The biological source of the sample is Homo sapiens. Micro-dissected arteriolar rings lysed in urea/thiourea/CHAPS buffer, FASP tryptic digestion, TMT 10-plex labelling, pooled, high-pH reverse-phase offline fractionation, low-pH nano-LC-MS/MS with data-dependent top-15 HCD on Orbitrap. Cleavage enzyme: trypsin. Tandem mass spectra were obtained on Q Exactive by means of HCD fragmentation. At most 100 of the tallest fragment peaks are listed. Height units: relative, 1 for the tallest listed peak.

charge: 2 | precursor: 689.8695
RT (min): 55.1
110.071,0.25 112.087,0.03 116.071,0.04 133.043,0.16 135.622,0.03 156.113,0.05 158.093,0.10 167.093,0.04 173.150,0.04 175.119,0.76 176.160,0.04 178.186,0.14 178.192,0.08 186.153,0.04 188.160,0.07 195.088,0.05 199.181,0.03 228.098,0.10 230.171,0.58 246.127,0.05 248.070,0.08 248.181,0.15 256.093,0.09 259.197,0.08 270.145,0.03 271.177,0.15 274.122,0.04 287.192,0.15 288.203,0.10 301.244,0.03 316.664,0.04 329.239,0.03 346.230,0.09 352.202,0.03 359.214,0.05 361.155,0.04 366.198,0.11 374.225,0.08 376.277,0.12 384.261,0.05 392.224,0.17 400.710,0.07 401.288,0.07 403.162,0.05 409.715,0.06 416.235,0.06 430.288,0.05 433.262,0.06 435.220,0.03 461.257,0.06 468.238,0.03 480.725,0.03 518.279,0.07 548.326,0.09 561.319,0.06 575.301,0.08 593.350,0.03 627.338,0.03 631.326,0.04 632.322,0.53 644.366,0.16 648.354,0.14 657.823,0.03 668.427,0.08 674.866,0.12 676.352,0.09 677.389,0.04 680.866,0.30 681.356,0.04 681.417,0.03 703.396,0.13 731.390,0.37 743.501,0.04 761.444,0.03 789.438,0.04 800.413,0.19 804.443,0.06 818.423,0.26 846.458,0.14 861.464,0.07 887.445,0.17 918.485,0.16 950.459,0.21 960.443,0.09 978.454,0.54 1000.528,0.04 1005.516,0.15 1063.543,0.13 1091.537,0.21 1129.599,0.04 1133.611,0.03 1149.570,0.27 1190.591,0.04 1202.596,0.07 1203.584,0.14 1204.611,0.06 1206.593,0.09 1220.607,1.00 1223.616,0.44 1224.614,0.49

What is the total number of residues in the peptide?
Peptide length = 12 residues.

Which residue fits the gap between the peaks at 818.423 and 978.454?
That is a gap of 160.031, so it matches cysteine (C) with carbamidomethylation (residue mass 160.031).

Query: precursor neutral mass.
The value is 1377.724 Da, the product of (m/z − 1.00728) and 2.

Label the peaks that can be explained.
175.119: y1 | 288.203: y2 | 401.288: y3 | 561.319: y4 | 648.354: y5 | 804.443: y7 | 861.464: y8 | 918.485: y9 | 1005.516: y10 | 287.192: b1 | 374.225: b2 | 461.257: b3 | 518.279: b4 | 575.301: b5 | 632.322: b6 | 731.390: b7 | 818.423: b8 | 978.454: b9 | 1091.537: b10 | 158.093: y1-NH3 | 271.177: y2-NH3 | 384.261: y3-NH3 | 631.326: y5-NH3 | 800.413: b8-H2O | 960.443: b9-H2O | 259.197: a1 | 346.230: a2 | 433.262: a3 | 703.396: a7 | 950.459: a9 | 1063.543: a10 | 680.866: precursor-H2O(2+) | 681.356: precursor-NH3(2+) | 246.127: internal C(+57.02)I-CO | 248.070: internal SC(+57.02) | 274.122: internal C(+57.02)I | 361.155: internal SC(+57.02)I | 112.087: imm(R-NH3) | 133.043: imm(C(cam)) | 230.171: intact tag

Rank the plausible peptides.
{"(+229.16)-GSSGGGVSC(+57.02)IIR": "almost certain, 99%"}